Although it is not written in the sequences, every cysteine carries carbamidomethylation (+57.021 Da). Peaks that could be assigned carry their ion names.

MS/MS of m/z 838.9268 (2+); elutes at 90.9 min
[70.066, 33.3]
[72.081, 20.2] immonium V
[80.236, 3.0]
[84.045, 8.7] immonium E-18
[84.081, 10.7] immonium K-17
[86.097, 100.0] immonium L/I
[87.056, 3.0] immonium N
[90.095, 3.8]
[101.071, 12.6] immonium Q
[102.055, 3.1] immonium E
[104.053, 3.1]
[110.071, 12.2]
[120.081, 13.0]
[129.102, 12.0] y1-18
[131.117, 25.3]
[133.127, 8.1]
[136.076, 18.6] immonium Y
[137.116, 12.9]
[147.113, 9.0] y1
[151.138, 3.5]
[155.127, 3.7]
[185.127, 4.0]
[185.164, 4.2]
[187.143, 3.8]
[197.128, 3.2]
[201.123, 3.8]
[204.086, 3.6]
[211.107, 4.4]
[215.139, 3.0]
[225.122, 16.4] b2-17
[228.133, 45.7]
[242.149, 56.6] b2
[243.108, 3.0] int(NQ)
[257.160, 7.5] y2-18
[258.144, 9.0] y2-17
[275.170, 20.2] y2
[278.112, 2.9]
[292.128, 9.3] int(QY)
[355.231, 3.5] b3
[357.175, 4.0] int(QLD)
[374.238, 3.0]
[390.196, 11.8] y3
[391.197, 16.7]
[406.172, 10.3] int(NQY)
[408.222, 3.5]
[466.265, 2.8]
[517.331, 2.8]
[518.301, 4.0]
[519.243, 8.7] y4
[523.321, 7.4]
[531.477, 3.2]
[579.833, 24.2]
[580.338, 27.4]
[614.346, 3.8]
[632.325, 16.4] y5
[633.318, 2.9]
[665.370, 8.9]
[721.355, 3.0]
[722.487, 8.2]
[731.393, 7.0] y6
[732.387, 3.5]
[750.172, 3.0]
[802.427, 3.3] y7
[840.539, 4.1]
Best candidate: LQLDNQYAVLEN[+0.9840]QK (confident, 99%)
Elemental formula: C73H117N19O26
Monoisotopic mass: 1675.8417 Da
Error: -1.6 ppm
Protein: Protein CDV3 homolog (CDV3, Q9UKY7)
Residues: 238-251
Taxon: Homo sapiens

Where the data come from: Sample species: Homo sapiens. Sample conditions: strain: U2OS; material: cells; extract: membrane fraction; method: SILAC labelling, Q Exactive. The protein sample was treated with trypsin for digestion. The technique used to fragment the peptides was HCD.